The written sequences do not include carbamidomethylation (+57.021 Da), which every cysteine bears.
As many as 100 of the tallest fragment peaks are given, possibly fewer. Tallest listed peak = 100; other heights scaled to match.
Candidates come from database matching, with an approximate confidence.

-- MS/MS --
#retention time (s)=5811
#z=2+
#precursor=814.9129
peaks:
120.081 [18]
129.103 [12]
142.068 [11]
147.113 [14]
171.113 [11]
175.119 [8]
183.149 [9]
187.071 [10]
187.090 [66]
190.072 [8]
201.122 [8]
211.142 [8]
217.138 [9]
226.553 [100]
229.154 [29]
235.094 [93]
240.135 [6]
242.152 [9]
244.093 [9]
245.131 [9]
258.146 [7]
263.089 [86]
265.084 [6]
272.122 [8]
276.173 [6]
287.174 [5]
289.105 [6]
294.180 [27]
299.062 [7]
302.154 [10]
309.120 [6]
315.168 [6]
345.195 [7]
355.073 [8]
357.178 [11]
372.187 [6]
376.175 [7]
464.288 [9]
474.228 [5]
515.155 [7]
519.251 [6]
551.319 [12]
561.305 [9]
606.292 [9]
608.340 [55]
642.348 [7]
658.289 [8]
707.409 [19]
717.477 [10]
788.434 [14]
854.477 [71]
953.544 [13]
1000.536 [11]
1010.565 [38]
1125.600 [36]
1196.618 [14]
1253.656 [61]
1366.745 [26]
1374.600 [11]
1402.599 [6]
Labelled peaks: 120.08: imm F; 129.10: y1-H2O; 147.11: y1; 171.11: LG internal; 187.07: AD internal; 217.14: ML-CO internal; 235.09: a2; 240.14: SGI-H2O internal; 242.15: LGA internal; 244.09: GAD internal; 245.13: ML internal; 258.15: SGI internal; 263.09: b2; 272.12: DGV internal; 276.17: y2-H2O; 294.18: y2; 302.15: MLG internal; 315.17: GSGI internal; 357.18: LGAD internal; 376.18: b3; 464.29: y4; 551.32: y5; 608.34: y6; 707.41: y7; 854.48: y8; 953.54: y9; 1010.57: y10; 1125.60: y11; 1196.62: y12; 1253.66: y13; 1366.75: y14
Proposed sequence: MMLGADGVFVGSGIFK
Match confidence: very high
Could also be: -
Monoisotopic mass: 1627.8102 Da | Error: +0.6 ppm | Share of listed intensity explained: 64% | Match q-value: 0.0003 | Species: Fervidobacterium changbaicum | Measured neutral mass: 1627.811 Da | Specificity: one end was not made by the enzyme

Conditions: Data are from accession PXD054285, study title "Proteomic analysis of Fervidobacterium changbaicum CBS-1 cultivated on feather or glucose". The sample comes from Fervidobacterium changbaicum. Recorded for this sample: strain: CBS-1; genome: CP026721. Cleavage enzyme: trypsin. The peptides were measured on Orbitrap Exploris 480.